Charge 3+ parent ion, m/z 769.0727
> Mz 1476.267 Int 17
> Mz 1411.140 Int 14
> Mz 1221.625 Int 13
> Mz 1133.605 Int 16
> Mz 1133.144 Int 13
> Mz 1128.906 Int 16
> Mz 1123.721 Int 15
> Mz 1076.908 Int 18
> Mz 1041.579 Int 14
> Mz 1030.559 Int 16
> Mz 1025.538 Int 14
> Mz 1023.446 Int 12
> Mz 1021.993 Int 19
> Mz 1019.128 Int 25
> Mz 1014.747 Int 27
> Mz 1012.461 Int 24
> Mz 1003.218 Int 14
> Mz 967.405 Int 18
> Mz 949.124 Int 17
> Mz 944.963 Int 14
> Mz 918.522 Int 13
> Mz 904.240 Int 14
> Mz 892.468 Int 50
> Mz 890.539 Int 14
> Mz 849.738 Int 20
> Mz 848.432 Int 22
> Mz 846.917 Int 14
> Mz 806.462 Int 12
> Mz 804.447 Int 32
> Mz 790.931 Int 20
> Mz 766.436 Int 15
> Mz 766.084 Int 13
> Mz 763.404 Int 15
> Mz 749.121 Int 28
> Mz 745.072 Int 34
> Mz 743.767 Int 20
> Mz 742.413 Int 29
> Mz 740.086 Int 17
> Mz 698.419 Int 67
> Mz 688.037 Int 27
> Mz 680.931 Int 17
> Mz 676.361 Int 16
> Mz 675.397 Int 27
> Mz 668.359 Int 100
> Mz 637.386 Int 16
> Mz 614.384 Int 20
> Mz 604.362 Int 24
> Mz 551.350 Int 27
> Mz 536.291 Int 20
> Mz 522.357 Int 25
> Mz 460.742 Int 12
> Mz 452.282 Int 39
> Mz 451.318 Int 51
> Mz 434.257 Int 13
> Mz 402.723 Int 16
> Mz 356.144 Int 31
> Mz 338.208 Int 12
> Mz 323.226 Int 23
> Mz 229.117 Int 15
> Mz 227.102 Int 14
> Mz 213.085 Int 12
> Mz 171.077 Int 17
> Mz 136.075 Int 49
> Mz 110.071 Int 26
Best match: (+304.21)-DAIAELDTLNEDSYK(+304.21), probability 85%
Elemental formula: C88[13C]14H163N19[15N]4O36 | Share of listed intensity explained: 16% | Bond coverage: 6 of 14 | Termini: one end was not made by the enzyme
Identified fragments:
  136.075 Imm-Y
  451.318 y1
  604.362 b3
  614.384 y2
  675.397 b4
  763.404 p-NH3+++
  804.447 b5
  1133.605 b8

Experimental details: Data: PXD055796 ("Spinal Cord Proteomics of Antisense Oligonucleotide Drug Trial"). Species of origin: Homo sapiens. Sample conditions: run type: fraction series; material: spinal cord tissue; extract: high-pH reversed-phase peptide fraction; fraction: 49. Proteins were digested with trypsin. Instrument = Orbitrap Astral; fragmentation = HCD.